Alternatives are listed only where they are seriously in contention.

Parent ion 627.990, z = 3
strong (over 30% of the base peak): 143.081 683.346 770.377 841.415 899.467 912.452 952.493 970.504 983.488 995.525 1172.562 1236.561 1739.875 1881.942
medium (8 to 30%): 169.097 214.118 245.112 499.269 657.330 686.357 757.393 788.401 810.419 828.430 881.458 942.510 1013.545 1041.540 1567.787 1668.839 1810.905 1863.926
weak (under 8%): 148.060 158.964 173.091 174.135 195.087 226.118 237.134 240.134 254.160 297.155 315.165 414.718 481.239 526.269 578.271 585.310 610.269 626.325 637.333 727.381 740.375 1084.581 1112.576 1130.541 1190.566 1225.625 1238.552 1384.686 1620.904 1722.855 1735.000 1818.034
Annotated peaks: b2 143.081, y1 148.060, internal AT 173.091, b3 214.118, internal QP 226.118, y2 245.112, internal PR 254.160, b4-H2O 297.155, b4 315.165, y4-NH3 481.239, y5 626.325, b7 657.330, y6 683.346, y7 770.377, b18-H2O^2+ 810.419, y8 841.415, b10-H2O 881.458, b10 899.467, y9 912.452, a11 942.510, b11-H2O 952.493, b11 970.504, y10 983.488, a12 1013.545, b12 1041.540, a13 1084.581, b13 1112.576, y13 1225.625, b16 1384.686, y16 1567.787, y17 1668.839, y18-NH3 1722.855, y18 1739.875, y19 1810.905, precursor 1881.942
Assignment: AAATARDGGKAAASGQPRPE - 99%
Chemical formula: C76H128N28O28
Monoisotopic mass: 1880.9453 Da
Matched intensity: 74%
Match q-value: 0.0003
Organism: Homo sapiens
Order not fixed by the main ion series: A5-D7, G8-K10, P17-R18

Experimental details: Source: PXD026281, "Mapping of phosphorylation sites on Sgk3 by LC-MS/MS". Species: Homo sapiens. Sample conditions: strain: HEK 293T cells (expression host); material: purified recombinant Sgk3 protein; extract: GluC digest. Digestion enzyme: Glu-C. Spectra were acquired on Q Exactive. Charge deconvolution was applied to those fragments whose charge was readable.